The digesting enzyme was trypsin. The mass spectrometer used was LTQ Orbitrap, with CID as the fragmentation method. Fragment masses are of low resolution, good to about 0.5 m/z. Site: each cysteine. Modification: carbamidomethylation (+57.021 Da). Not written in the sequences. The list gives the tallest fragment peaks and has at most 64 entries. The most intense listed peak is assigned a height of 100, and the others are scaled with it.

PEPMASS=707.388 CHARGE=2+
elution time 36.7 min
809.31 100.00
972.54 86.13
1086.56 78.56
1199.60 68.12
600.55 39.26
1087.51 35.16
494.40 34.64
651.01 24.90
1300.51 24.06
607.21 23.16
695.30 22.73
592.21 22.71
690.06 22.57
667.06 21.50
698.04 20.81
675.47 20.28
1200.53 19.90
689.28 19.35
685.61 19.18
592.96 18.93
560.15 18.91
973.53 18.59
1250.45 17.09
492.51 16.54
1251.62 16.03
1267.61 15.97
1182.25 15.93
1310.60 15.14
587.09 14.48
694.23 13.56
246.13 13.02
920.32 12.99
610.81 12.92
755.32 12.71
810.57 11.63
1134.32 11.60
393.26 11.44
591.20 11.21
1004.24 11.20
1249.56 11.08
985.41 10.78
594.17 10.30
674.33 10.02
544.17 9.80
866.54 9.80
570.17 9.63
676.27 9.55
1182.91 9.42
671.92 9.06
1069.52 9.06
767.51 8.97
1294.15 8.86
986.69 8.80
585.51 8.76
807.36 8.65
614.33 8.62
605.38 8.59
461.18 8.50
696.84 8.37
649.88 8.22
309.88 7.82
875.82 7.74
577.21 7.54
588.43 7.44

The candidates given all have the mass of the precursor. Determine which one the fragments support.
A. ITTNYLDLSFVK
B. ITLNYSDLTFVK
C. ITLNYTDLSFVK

B, peptide ITLNYSDLTFVK.

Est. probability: 0.99
Assigned peaks: 246.13 [y(2)], 309.88 [b(3)-H2O], 393.26 [y(3)], 494.40 [y(4)], 577.21 [a(5)], 588.43 [b(5)-NH3], 600.55 [y(10)++], 605.38 [b(5)], 607.21 [y(5)], 651.01 [y(11)++], 674.33 [b(6)-H2O], 807.36 [b(7)], 809.31 [y(7)], 920.32 [b(8)], 972.54 [y(8)], 973.53 [y(8) isotope], 1069.52 [y(9)-NH3], 1086.56 [y(9)], 1087.51 [y(9) isotope], 1199.60 [y(10)], 1200.53 [y(10) isotope], 1249.56 [b(11)-H2O], 1267.61 [b(11)], 1300.51 [y(11)]